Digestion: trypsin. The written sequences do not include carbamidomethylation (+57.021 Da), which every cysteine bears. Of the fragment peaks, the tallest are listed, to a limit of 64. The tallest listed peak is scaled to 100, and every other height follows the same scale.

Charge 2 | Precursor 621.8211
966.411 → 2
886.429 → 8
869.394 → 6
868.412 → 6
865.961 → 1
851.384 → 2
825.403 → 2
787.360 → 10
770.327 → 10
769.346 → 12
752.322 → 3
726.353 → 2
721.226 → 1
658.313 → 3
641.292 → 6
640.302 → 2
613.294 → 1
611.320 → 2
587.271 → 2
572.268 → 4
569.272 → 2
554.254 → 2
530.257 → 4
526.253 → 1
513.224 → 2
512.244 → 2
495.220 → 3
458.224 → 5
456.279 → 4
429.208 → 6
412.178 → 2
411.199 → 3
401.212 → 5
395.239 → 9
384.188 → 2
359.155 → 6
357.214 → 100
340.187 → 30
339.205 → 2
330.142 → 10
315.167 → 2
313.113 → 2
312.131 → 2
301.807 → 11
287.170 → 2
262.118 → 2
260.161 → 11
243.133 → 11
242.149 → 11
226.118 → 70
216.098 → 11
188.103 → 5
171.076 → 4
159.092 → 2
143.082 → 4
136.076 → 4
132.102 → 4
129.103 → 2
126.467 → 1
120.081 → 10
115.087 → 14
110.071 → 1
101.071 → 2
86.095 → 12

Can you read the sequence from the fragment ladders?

From precursor m/z 621.8211 and charge 2+, the neutral mass comes to 1241.628 Da.

y fragments, read from the C-terminus, starting with one water and one proton (19.018):
y1 132.102: +113.084 = L/I
y2 260.161: +128.059 = Q
y3 357.214: +97.053 = P
y4 456.279: +99.065 = V
End of the y ladder to MH+: 786.36 = a gap, left open

Here is the b series, read from the N-terminus and starting from a proton (1.007):
b2 216.098: +215.091 = a mass that would fit N + T, or Q + S
b(n) 330.142: +114.044 = maybe N, or G + G
b(n) 429.208: +99.066 = V
b(n) 530.257: +101.049 = T
b(n) 658.313: +128.056 = a mass that would fit Q, or A + G
b(n) 787.360: +129.047 = E
b(n) 886.429: +99.069 = V
Final b -> MH+ less water: 338.20 = a gap, left open

Together the steps give [215.091 Da][114.044 Da]VT[128.056 Da]EVPQL, with each open stretch written as its mass. Each L may be isoleucine.

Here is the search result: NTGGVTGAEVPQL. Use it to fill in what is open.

NT accounts for the 215.091 gap (calc. 215.091).
GG accounts for the 114.044 gap (calc. 114.043).
GA accounts for the 128.056 gap (calc. 128.059).
The whole peptide comes to 1241.625 Da, against 1241.628 measured.

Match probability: 0.99
Explained peaks:
immonium L/I	86.095
immonium Q	101.071
y1+	132.102
a2+	188.103
b2+	216.098
PQ internal	226.118
y2-H2O+	242.149
y2-NH3+	243.133
y2+	260.161
b4-H2O+	312.131
b4-NH3+	313.113
TGGV internal	315.167
b4+	330.142
y3-H2O+	339.205
y3-NH3+	340.187
y3+	357.214
TGAE internal	359.155
a5+	401.212
b5-H2O+	411.199
b5-NH3+	412.178
b5+	429.208
y4+	456.279
b6-H2O+	512.244
b6-NH3+	513.224
b6+	530.257
b7-H2O+	569.272
b8-H2O+	640.302
b8-NH3+	641.292
b8+	658.313
b9-H2O+	769.346
b9-NH3+	770.327
b9+	787.360
b10-H2O+	868.412
b10-NH3+	869.394
b10+	886.429